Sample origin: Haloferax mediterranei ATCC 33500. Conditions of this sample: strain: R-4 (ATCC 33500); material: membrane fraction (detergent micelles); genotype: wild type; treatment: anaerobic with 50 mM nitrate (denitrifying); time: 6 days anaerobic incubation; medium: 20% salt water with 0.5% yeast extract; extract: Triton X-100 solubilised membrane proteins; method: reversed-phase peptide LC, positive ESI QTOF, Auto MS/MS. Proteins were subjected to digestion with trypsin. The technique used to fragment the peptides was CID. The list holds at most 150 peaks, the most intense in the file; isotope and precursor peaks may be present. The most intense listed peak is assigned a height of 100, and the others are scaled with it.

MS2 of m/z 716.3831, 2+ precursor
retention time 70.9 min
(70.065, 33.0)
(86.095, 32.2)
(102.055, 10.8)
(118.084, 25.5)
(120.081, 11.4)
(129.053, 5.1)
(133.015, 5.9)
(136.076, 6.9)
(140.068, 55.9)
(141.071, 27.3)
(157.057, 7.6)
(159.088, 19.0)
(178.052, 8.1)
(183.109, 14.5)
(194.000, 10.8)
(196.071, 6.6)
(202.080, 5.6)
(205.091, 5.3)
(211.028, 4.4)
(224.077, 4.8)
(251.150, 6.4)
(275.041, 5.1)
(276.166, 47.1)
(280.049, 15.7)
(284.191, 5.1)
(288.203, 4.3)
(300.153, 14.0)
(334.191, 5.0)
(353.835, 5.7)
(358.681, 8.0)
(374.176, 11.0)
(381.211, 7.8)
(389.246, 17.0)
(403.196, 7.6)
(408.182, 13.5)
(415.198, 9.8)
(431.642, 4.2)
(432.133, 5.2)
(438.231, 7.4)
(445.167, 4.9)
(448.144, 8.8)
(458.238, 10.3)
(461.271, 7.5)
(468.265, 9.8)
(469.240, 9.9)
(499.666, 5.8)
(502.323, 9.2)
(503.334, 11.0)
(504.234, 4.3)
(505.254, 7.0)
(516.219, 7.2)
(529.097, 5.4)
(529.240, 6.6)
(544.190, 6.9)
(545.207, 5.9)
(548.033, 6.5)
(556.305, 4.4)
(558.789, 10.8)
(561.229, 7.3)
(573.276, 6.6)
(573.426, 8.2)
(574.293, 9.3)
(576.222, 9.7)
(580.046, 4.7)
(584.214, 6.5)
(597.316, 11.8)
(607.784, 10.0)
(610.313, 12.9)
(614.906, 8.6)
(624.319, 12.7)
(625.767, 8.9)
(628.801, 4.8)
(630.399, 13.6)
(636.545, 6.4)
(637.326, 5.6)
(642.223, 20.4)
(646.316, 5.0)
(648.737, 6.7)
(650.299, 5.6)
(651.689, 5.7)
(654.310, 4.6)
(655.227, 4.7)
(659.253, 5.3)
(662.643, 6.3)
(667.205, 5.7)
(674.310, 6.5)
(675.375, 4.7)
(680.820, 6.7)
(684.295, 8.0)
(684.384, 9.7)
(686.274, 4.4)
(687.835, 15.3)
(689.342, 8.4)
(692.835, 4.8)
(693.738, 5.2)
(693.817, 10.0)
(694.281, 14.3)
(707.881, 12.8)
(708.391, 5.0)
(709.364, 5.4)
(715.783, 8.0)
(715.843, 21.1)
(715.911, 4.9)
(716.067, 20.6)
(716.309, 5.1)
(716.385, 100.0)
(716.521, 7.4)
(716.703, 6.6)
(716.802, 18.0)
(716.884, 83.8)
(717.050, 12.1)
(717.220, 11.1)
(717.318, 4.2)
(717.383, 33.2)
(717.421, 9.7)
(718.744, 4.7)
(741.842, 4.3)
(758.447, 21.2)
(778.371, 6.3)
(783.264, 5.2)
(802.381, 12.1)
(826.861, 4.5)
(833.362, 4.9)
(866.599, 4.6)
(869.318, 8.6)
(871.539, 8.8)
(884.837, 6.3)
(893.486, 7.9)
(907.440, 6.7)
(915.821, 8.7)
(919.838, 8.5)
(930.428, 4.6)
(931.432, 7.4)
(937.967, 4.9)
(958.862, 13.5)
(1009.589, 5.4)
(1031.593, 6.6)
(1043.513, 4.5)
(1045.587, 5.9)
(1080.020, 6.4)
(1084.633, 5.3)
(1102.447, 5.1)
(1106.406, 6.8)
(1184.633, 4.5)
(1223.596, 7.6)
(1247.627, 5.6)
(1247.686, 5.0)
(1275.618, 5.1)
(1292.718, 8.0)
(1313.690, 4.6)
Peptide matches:
- IADNM(ox)LQQLLTR, 0.99
Formula: C60H106N18O20S
Monoisotopic mass: 1430.7551 Da
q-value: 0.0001
Protein: Isocitrate dehydrogenase (NADP(+)) (icd, I3R7T1)
Protein's organism: Haloferax mediterranei
Fragment assignments:
- imm(L/I), 86.095
- y2, 276.166
- b3, 300.153
- y3, 389.246
- int(ADNM(ox)), 448.144
- y4, 502.323
- b5, 561.229
- b6-CH4SO, 610.313
- y10²⁺, 624.319
- y5, 630.399
- a6, 646.316
- b6, 674.310
- precursor-CH4SO²⁺, 684.384
- precursor-NH3²⁺, 707.881
- precursor²⁺, 716.385
- y6, 758.447
- b7, 802.381
- y7, 871.539
- b8, 930.428
- b9, 1043.513
- y10, 1247.627